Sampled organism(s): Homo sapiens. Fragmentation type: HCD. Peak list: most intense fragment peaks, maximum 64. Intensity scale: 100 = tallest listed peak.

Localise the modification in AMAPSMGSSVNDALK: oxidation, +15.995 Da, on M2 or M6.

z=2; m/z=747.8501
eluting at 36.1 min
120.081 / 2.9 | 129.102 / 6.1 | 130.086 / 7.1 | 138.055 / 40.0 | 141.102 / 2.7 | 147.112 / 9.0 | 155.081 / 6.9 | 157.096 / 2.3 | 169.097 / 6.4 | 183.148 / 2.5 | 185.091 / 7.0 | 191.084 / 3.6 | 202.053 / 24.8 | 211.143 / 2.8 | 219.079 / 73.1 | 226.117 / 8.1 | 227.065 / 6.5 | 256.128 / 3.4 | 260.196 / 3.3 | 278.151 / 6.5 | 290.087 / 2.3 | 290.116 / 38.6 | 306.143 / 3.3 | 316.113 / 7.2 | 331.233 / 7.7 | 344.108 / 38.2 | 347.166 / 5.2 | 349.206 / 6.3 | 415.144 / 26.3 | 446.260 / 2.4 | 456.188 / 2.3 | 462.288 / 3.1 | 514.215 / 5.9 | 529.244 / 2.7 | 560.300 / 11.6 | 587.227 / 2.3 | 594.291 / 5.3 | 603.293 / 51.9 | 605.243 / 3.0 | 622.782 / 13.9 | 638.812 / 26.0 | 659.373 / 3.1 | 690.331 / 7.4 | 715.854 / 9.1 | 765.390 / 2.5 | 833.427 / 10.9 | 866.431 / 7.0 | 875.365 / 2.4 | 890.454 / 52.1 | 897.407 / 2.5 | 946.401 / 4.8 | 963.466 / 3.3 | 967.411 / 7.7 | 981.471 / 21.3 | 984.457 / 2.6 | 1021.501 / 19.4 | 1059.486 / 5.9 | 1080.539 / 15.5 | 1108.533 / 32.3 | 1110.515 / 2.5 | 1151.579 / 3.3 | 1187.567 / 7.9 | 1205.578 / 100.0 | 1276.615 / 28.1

M2 fits b2+ at 219.079, y12++ at 603.293 and y12+ at 1205.578; the alternative, M6, fails to. The site of modification is M2; the peptide is AM[Oxidation]APSMGSSVNDALK.

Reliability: confident, 99%
Annotated peaks:
| m/z | ion |
|---|---|
| 129.102 | y1-H2O+ |
| 130.086 | y1-NH3+ |
| 141.102 | internal-AP-CO |
| 147.112 | y1+ |
| 155.081 | b2-CH4SO+ |
| 157.096 | internal-PS-CO |
| 169.097 | internal-AP |
| 185.091 | internal-PS |
| 191.084 | a2+ |
| 219.079 | b2+ |
| 226.117 | b3-CH4SO+ |
| 256.128 | internal-APS |
| 260.196 | y2+ |
| 290.116 | b3+ |
| 331.233 | y3+ |
| 446.260 | y4+ |
| 456.188 | b5-H2O+ |
| 560.300 | y5+ |
| 587.227 | b6-H2O+ |
| 594.291 | y12-H2O++ |
| 603.293 | y12++ |
| 605.243 | b6+ |
| 638.812 | y13++ |
| 659.373 | y6+ |
| 715.854 | prec-CH4SO++ |
| 833.427 | y8+ |
| 890.454 | y9+ |
| 1021.501 | y10+ |
| 1108.533 | y11+ |
| 1187.567 | y12-H2O+ |
| 1205.578 | y12+ |
| 1276.615 | y13+ |